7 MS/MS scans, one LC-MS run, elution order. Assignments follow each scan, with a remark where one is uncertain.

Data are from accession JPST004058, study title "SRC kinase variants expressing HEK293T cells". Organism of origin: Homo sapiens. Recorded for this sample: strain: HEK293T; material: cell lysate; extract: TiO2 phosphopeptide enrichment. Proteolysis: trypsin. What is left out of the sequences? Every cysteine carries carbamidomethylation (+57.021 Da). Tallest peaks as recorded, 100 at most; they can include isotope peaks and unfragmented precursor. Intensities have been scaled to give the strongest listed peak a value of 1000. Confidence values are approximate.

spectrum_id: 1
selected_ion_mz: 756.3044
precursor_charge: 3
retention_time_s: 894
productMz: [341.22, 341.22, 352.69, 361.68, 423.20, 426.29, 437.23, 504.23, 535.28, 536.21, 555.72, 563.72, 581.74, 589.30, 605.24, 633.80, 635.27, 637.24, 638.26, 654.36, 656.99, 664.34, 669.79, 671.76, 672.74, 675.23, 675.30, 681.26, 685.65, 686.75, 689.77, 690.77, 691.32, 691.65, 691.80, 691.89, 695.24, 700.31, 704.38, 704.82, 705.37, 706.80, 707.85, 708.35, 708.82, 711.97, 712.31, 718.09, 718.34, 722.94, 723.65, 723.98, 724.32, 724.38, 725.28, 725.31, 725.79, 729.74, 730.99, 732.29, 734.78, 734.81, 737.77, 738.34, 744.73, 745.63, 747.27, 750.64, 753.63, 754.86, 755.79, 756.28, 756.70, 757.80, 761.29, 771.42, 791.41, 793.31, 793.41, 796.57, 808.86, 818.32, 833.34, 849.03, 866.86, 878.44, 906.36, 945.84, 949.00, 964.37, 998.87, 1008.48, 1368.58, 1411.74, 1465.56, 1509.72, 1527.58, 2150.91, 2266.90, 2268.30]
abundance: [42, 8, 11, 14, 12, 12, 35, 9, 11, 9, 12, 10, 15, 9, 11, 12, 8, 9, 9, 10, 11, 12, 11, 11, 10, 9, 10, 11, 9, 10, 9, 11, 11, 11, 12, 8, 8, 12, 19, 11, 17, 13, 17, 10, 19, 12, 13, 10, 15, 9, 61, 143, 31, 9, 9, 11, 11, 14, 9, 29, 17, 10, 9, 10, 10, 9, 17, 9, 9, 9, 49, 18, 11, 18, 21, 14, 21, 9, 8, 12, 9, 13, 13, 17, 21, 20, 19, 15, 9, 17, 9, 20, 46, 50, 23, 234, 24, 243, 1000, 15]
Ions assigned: 341.22 [y3], 704.38 [y6], 352.69 [y6^2], 791.41 [y7], 878.44 [y8], 725.31 [y13^2], 866.86 [y16^2], 998.87 [y18^2], 761.29 [b7], 818.32 [b8], 695.24 [b13^2], 589.30 [y5-18], 704.82 [y14-98^2], 437.23 [b5-98], 581.74 [b12-98^2], 689.77 [b14-98^2], 729.74 [b14-18^2], 1465.56 [b15-98], 723.65 [p-98^3], 750.64 [p-17^3], 2266.90 [p], 723.98 [p-98^3 iso1], 724.32 [p-98^3 iso2]
Best candidate: GRGPS(ph)PEGS(ph)SSTESSPEHPPK - 0.25; GRGPS(ph)PEGSSS(ph)TESSPEHPPK - 0.25; GRGPS(ph)PEGSS(ph)STESSPEHPPK - 0.25; GRGPS(ph)PEGSSST(ph)ESSPEHPPK - 0.15
The peaks do not settle the modification site.

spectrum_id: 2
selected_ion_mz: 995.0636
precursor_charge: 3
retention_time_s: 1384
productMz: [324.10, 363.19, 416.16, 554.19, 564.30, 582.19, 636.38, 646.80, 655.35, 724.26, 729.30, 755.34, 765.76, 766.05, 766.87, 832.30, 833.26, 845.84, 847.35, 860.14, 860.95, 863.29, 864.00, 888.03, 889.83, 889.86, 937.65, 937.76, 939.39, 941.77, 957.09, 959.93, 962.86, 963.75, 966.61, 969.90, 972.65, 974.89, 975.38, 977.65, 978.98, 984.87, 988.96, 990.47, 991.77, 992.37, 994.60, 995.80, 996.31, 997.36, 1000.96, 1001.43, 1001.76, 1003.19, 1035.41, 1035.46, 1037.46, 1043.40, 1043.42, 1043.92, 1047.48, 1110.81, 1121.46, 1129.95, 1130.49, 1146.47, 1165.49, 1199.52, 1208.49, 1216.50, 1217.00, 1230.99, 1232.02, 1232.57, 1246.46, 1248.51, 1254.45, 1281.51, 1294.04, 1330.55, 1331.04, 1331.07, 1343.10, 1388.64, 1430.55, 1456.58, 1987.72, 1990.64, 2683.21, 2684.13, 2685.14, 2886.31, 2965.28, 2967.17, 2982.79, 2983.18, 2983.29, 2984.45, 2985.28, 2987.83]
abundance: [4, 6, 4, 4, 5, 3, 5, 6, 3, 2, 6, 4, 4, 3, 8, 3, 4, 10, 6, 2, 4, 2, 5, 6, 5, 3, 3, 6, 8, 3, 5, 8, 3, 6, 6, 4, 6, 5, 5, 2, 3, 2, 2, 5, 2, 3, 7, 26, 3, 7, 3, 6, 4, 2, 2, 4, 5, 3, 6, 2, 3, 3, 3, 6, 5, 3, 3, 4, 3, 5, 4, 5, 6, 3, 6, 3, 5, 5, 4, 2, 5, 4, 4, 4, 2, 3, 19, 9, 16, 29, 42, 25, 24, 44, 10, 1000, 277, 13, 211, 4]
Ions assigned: 363.19 [y3], 1047.48 [y9], 646.80 [y12^2], 974.89 [y18^2], 1043.42 [y19^2], 1121.46 [y21^2], 1330.55 [y25^2], 324.10 [b2], 554.19 [b4], 1035.41 [b9], 889.83 [b16^2], 1254.45 [b23^2], 724.26 [b6-18], 2983.18 [p], 975.38 [y18^2 iso1], 1043.92 [y19^2 iso1]
Best candidate: YCTETSGVHGDS(ph)PYGSGTMDTHSLESK - 0.15; YCTETSGVHGDSPY(ph)GSGTMDTHSLESK - 0.10; YCTETSGVHGDSPYGSGTMDTHSLES(ph)K - 0.05; YCTETSGVHGDSPYGSGTMDTHS(ph)LESK - 0.05
The peaks do not settle the modification site.

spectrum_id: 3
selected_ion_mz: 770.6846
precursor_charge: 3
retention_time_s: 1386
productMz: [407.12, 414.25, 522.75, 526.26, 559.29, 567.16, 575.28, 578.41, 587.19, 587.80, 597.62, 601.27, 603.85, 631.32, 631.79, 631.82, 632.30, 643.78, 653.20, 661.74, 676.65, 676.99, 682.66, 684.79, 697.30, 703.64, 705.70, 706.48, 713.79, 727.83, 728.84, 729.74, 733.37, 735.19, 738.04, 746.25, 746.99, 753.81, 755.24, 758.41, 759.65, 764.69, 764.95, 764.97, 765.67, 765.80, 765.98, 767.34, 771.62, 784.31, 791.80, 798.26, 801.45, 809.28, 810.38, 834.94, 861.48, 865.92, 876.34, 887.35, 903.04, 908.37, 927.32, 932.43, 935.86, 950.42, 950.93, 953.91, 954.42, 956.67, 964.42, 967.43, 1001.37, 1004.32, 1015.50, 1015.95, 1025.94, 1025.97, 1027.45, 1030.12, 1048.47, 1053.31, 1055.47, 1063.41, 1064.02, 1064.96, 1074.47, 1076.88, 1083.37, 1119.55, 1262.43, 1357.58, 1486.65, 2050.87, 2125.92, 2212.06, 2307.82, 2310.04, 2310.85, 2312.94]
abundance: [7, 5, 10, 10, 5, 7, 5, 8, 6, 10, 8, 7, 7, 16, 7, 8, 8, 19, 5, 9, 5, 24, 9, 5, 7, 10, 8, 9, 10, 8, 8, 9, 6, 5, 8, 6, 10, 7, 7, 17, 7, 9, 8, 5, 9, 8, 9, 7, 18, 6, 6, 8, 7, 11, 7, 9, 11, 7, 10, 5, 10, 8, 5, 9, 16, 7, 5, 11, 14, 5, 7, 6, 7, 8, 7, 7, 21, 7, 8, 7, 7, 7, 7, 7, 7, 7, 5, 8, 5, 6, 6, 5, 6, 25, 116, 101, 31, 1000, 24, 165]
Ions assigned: 758.41 [y8], 631.79 [y12^2], 964.42 [y18^2], 2125.92 [y20], 1048.47 [b10], 908.37 [y9-17], 526.26 [y11-98^2], 727.83 [b14-98^2], 764.69 [p-18^3], 2310.04 [p], 632.30 [y12^2 iso1]
Best candidate: ALPTS(ph)KPEGSLHSS(ph)PVGPSSSK - 0.20; ALPT(ph)SKPEGSLHSS(ph)PVGPSSSK - 0.10; ALPTSKPEGS(ph)LHSS(ph)PVGPSSSK - 0.10; ALPTS(ph)KPEGSLHS(ph)SPVGPSSSK - 0.05
The peaks do not settle the modification site.

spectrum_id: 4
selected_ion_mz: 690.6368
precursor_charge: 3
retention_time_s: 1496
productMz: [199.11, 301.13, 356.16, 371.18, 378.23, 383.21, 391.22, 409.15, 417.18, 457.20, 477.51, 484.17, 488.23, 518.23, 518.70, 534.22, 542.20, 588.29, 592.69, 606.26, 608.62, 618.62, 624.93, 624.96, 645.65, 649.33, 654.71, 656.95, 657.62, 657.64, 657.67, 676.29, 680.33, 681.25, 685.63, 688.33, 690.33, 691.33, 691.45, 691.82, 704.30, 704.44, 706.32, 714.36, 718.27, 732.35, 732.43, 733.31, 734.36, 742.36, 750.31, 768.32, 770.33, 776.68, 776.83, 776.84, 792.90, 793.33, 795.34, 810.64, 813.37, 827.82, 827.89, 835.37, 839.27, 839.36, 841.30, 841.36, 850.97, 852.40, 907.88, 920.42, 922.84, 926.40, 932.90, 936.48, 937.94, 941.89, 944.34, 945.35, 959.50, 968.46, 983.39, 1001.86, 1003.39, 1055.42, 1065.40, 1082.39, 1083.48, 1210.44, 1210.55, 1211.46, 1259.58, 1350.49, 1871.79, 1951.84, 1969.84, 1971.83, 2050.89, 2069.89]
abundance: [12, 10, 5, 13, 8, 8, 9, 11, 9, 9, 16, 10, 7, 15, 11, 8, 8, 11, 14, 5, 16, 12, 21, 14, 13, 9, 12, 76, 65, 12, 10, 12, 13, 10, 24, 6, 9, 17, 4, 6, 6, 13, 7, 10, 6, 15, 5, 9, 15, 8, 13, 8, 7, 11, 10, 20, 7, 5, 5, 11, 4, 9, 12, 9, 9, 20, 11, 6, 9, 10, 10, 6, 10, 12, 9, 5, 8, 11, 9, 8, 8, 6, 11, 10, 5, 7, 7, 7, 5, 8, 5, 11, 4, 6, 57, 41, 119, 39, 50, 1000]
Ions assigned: 732.35 [y6], 733.31 [y11^2], 776.84 [y12^2], 907.88 [y14^2], 1871.79 [y15], 656.95 [y16^3], 199.11 [b2], 518.23 [b5], 768.32 [b7], 839.36 [b8], 1082.39 [b9], 1210.44 [b10], 714.36 [y6-18], 841.36 [y13-18^2], 1951.84 [y16-17], 750.31 [b7-18], 2069.89 [p], 1211.46 [b10 iso1]
Best candidate: TPGDFSYAY(ph)QKPEETTR - 0.85
Elemental formula: C88H129N22O34P; Monoisotopic mass: 2068.8779 Da; Precursor mass error: +5.1 ppm; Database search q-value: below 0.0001; Order not shown by the fragments: D4-F5, P12-R17

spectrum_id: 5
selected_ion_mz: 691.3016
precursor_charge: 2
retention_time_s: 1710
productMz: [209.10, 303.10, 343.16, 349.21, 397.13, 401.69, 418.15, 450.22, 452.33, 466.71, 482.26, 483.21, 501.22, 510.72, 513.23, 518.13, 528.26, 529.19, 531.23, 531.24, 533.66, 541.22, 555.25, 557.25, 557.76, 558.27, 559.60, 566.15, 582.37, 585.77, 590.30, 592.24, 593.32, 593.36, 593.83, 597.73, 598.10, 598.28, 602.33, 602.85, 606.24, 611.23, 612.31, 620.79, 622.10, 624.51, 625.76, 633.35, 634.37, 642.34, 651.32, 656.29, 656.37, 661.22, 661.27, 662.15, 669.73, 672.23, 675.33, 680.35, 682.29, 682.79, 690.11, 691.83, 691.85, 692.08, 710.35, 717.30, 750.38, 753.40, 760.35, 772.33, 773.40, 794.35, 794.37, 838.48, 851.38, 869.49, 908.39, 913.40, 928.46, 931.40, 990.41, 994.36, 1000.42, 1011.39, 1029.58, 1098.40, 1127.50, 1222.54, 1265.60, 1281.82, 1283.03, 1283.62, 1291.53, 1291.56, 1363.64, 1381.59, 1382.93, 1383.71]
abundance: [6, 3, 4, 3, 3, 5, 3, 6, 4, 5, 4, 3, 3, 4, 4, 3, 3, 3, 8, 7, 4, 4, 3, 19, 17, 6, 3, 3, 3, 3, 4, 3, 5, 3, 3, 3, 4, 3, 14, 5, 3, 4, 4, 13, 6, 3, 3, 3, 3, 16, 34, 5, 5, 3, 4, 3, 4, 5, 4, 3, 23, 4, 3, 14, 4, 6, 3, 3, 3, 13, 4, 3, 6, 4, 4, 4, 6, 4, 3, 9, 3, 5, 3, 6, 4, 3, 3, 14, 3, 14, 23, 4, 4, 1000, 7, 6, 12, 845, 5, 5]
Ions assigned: 418.15 [y2], 531.23 [y3], 401.69 [y5^2], 931.40 [y6], 1098.40 [y7], 606.24 [y8^2], 851.38 [b7], 913.40 [y6-18], 1000.42 [y7-98], 557.25 [y8-98^2], 597.73 [y8-17^2], 482.26 [b5-98], 753.40 [b7-98], 555.25 [b9-98^2], 682.29 [p-18^2], 682.79 [p-17^2], 1381.59 [p]
Best candidate: AVLS(ph)ERDLY(ph)R - 0.90
Elemental formula: C53H90N16O23P2; Monoisotopic mass: 1380.5840 Da; Precursor mass error: +3.4 ppm; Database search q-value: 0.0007; Order not shown by the fragments: A1-V2, R6-D7, Y9-R10

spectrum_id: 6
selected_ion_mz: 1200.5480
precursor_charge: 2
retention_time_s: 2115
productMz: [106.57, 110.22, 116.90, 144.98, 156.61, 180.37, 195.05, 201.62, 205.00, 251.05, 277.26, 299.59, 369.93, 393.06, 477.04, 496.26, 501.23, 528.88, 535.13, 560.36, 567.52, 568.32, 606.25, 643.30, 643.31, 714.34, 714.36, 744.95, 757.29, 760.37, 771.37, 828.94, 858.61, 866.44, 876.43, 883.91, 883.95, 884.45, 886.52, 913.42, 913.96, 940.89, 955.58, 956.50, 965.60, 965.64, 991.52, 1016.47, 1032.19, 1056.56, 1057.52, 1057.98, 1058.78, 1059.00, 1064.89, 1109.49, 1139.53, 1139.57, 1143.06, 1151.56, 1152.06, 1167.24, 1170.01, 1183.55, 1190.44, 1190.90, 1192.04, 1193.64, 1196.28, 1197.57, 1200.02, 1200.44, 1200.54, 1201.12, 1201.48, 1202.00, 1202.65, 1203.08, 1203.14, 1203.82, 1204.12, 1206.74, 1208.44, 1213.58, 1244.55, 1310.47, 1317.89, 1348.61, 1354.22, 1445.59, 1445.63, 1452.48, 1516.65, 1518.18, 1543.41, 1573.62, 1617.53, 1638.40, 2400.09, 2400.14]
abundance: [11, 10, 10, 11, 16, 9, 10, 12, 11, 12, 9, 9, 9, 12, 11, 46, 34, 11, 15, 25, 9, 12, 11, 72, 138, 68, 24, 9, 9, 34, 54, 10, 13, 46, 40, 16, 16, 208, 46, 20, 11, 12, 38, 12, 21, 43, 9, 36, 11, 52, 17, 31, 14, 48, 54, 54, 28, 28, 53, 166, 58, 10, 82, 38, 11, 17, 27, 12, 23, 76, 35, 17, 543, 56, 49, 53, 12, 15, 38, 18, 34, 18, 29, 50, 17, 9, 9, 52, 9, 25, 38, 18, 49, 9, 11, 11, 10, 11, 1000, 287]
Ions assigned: 876.43 [y8], 1445.59 [y13], 1516.65 [y14], 643.30 [b8], 714.34 [b9], 771.37 [b10], 884.45 [b11], 496.26 [b7-18], 866.44 [b11-18], 1139.57 [b14-18], 1151.56 [p-98^2], 1192.04 [p-17^2], 2400.09 [p], 1152.06 [p-98^2 iso1]
Best candidate: AAAASAAEAGIATTGT(ph)EDSDDALLK - 0.35; AAAASAAEAGIAT(ph)TGTEDSDDALLK - 0.30; AAAASAAEAGIATT(ph)GTEDSDDALLK - 0.20
The peaks do not settle the modification site.

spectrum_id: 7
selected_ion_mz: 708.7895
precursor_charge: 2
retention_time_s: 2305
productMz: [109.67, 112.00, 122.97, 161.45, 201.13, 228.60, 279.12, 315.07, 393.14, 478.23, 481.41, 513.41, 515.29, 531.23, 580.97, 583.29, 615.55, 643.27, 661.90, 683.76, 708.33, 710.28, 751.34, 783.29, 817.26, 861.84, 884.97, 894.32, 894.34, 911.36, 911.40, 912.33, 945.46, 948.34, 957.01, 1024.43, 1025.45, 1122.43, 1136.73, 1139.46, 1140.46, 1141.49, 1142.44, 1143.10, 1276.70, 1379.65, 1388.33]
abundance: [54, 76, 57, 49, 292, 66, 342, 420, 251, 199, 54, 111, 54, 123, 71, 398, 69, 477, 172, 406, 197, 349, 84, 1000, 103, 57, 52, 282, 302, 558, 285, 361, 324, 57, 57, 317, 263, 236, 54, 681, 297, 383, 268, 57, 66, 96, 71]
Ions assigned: 783.29 [y5], 911.36 [y6], 1024.43 [y7], 1139.46 [y8], 393.14 [b3], 894.32 [y6-17], 1122.43 [y8-17], 1140.46 [y8 iso1]
Best candidate: NYDIQY(ph)FSMR - 0.90
Elemental formula: C60H86N15O21PS; Monoisotopic mass: 1415.5581 Da; Precursor mass error: +4.5 ppm; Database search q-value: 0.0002; Order not shown by the fragments: N1-Y2, Y6-R10